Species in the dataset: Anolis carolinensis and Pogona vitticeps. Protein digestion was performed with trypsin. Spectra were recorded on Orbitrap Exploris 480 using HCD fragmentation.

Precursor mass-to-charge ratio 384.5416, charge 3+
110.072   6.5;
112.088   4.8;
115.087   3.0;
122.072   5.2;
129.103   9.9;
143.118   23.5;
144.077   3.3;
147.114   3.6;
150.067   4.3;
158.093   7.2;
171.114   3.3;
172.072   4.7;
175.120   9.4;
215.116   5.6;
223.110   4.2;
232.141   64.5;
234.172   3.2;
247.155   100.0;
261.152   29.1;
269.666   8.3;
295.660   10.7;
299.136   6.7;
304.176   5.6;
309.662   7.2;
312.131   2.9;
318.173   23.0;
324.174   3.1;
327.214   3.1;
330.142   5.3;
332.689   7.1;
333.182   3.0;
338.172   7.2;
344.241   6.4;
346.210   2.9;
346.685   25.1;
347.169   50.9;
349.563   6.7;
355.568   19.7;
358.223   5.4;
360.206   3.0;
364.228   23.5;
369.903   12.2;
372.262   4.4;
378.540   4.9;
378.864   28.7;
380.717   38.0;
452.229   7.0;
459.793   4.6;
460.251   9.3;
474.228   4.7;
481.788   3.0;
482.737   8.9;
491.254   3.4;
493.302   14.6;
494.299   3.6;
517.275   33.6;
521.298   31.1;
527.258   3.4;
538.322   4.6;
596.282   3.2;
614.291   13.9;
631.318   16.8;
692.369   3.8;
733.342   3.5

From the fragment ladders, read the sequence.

Precursor m/z 384.5416 at 3+ works out to 1150.603 Da neutral mass.

y series read C-terminus first; origin at water plus a proton (19.018):
y1 175.120: +156.102 = R
y2 232.141: +57.021 = G
y3 347.169: +115.028 = D
y4 460.251: +113.082 = L/I
y5 517.275: +57.024 = G
y6 631.318: +114.043 = N
The whole peptide (MH+) lies 520.29 above the last y ion, matching a gap that this step does not resolve

b series, reading in from the N-terminus, initial value a proton (1.007):
b2 171.114: +170.107 = a gap consistent with A + V, or G + L/I
b3 327.214: +156.100 = R
b5 521.298: +194.084 = a gap consistent with G + H

The steps fix <170.107>R<194.084>NGLDGR, where a mass stands for residues that they leave open. L is written for L/I.

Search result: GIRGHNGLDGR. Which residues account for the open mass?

170.107 = GI (calculated 170.106)
194.084 = GH (calculated 194.080)
Whole peptide: calculated 1150.596 Da, measured 1150.603.

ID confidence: 99%
Fragment ions: 110.07: Imm-H; 112.09: Imm-R-NH3; 143.12: a2; 144.08: internal NG-CO; 158.09: y1-NH3; 171.11: b2; 172.07: internal NG; 175.12: y1; 215.12: y2-NH3; 232.14: y2; 261.15: b5++; 309.66: b6-NH3++; 318.17: b6++; 327.21: b3; 330.14: y3-NH3; 338.17: b7-NH3++; 346.69: b7++; 347.17: y3; 378.54: precursor-H2O+++; 378.86: precursor-NH3+++; 452.23: b9-NH3++; 460.25: y4; 482.74: y9-NH3++; 491.25: y9++; 493.30: a5; 517.28: y5; 521.30: b5; 614.29: y6-NH3; 631.32: y6